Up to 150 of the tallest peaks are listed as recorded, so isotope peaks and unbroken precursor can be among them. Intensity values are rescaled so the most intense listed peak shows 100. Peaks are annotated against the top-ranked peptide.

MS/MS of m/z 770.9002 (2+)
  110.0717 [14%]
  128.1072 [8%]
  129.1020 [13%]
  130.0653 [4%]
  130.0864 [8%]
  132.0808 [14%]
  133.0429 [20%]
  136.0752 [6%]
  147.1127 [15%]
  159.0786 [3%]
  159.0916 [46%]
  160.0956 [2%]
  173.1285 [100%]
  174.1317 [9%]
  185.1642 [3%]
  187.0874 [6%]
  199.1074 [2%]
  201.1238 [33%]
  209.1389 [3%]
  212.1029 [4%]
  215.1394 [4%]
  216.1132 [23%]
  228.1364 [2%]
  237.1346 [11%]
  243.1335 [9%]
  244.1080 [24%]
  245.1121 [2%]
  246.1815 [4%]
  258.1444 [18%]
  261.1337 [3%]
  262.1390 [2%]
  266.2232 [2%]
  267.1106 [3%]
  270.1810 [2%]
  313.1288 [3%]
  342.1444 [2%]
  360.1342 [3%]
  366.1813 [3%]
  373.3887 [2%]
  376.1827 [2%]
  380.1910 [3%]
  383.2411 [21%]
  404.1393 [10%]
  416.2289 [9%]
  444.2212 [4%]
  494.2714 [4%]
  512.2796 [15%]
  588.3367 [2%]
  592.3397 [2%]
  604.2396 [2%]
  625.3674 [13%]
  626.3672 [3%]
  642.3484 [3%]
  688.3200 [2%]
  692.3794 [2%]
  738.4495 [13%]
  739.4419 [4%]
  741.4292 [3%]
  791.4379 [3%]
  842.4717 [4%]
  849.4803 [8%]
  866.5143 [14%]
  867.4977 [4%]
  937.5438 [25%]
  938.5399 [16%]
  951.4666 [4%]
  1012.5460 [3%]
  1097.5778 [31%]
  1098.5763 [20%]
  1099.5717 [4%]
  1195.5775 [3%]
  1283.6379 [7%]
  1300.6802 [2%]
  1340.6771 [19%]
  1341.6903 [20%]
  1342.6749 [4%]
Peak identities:
147.1127 y1 +K
246.1815 y2 +V
383.2411 y3 +H
512.2796 y4 +E
625.3674 y5 +L
738.4495 y6 +L
866.5143 y7 +Q
937.5438 y8 +A
1097.5778 y9 +C[Carbamidomethyl]
1340.6771 y11 +GW
201.1238 b2 +TV
258.1444 b3 +G
444.2212 b4 +W
129.1020 y1-H2O
130.0864 y1-NH3
494.2714 y4-H2O
849.4803 y7-NH3
173.1285 a2
416.2289 a4
209.1389 internal HV-CO
215.1394 internal LE-CO
216.1132 internal GW-CO
237.1346 internal HV
243.1335 internal LE
244.1080 internal GW
267.1106 internal EH
360.1342 internal C[Carbamidomethyl]AQ
380.1910 internal LEH
404.1393 internal GWC[Carbamidomethyl]
110.0717 H immonium
133.0429 C(cam) immonium
159.0916 W immonium
160.0956 W immonium isotope
174.1317 a2 isotope
245.1121 internal GW isotope
626.3672 y5 isotope
938.5399 y8 isotope
1098.5763 y9 isotope
1099.5717 y9 2nd isotope
1341.6903 y11 isotope
Call: TVGWC[Carbamidomethyl]AQLLEHVK
Assignment confidence: 0.99
Close rivals: none
Mods: carbamidomethylation on C5
Formula: C69H109N19O19S
Calculated monoisotopic mass: 1539.7868 Da
Precursor error: -0.6 ppm
Cleavages seen: 11 of 12
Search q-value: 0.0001
From protein: Citrate synthase (gltA, P56062)
Protein's organism: Helicobacter pylori
Measured neutral mass: 1539.786 Da
Order not shown by the fragments: T1-V2

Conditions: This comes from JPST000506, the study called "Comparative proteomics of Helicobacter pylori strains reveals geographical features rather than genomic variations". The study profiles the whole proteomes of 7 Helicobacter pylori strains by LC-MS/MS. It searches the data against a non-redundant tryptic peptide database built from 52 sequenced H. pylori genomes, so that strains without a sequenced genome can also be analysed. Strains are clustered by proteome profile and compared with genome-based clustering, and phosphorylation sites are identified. Experimental condition: organism: Helicobacter pylori. Enzyme: trypsin.